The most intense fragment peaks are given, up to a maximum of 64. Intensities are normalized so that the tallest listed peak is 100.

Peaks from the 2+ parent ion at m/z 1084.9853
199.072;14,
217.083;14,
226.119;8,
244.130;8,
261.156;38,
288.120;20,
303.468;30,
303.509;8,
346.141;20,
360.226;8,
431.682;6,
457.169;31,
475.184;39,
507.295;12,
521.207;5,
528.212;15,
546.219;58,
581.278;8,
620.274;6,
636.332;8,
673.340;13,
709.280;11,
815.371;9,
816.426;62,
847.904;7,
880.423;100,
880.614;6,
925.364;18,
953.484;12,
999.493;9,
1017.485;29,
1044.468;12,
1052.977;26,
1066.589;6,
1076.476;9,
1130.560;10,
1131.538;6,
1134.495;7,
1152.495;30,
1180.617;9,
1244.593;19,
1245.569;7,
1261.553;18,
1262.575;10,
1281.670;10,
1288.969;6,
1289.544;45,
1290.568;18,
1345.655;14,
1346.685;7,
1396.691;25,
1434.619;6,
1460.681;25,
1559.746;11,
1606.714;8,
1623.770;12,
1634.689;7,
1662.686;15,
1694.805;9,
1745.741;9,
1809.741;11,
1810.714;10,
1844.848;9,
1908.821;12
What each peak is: 199.072 = internal-SE-H2O; 217.083 = internal-SE; 244.130 = y2-NH3+; 261.156 = y2+; 288.120 = internal-SEA; 346.141 = b3+; 360.226 = y3+; 457.169 = b4-H2O+; 475.184 = b4+; 507.295 = y4+; 521.207 = internal-PM[Oxidation]EF; 528.212 = b5-H2O+; 546.219 = b5+; 620.274 = internal-PM[Oxidation]EFV; 636.332 = y5+; 673.340 = y11++; 709.280 = b6+; 816.426 = y7-CH4SO+; 847.904 = y14++; 880.423 = y7+; 925.364 = b8+; 953.484 = y8-CH4SO+; 1017.485 = y8+; 1076.476 = p-NH3++; 1130.560 = y9+; 1134.495 = b10-H2O+; 1152.495 = b10+; 1180.617 = y10-CH4SO+; 1244.593 = y10+; 1261.553 = a11+; 1281.670 = y11-CH4SO+; 1289.544 = b11+; 1345.655 = y11+; 1396.691 = y12-CH4SO+; 1460.681 = y12+; 1559.746 = y13-CH4SO+; 1606.714 = y13-NH3+; 1623.770 = y13+; 1634.689 = a14+; 1662.686 = b14+; 1694.805 = y14+; 1745.741 = b15-CH4SO+; 1809.741 = b15+; 1908.821 = b16+
Best match: [Gln->pyro-Glu]-QFSEAYDTNLHPM[Oxidation]EFVNK - 99%
Molecular formula: C97H137N23O32S | Calculated monoisotopic mass: 2167.9521 Da | Mass error: +1.8 ppm | Explained intensity: 81% | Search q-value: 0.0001 | Neutral mass: 2167.956 Da

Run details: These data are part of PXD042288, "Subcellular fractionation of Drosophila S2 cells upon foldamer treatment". The sample was taken from Drosophila melanogaster. Sample conditions: material: cultured cells; medium: Schneider's Drosophila medium; time: 48 h. Proteins were digested with trypsin. Instrument and fragmentation method: Q Exactive HF, HCD.